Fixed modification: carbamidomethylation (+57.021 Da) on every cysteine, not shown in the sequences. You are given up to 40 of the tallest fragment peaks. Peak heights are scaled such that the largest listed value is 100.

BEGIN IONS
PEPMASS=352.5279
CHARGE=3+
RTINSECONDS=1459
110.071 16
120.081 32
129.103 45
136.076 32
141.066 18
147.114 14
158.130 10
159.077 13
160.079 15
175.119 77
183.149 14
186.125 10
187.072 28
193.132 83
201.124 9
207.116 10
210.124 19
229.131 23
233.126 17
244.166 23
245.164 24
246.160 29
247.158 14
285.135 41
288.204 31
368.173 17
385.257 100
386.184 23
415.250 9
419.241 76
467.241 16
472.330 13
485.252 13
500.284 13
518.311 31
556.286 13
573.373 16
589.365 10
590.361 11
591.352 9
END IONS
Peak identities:
y1 +R	175.119
y2 +L	288.204
y3 +P	385.257
y3^2	193.132
y4 +D	500.284
b2 +FH	285.135
b3 +T	386.184
b4 +V	485.252
b5 +A	556.286
b3-18	368.173
b4-18	467.241
int. AD-28	159.077
int. AD	187.072
int. TV	201.124
imm. H	110.071
imm. F	120.081
Suggested sequence: FHTVADPLR 99%
Modifications: none | Formula: C48H74N14O13 | Matched intensity: 52% | Bonds covered: 7 of 8 | Observed mass: 1054.562 Da | Order not fixed by the main ion series: F1-H2

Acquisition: The sample originates from Arabidopsis thaliana. Sample conditions: strain: Col-0; genotype: wild type; treatment: 15N metabolic labelling. For digestion, trypsin was used. Which instrument and fragmentation? Orbitrap Exploris 240 and HCD.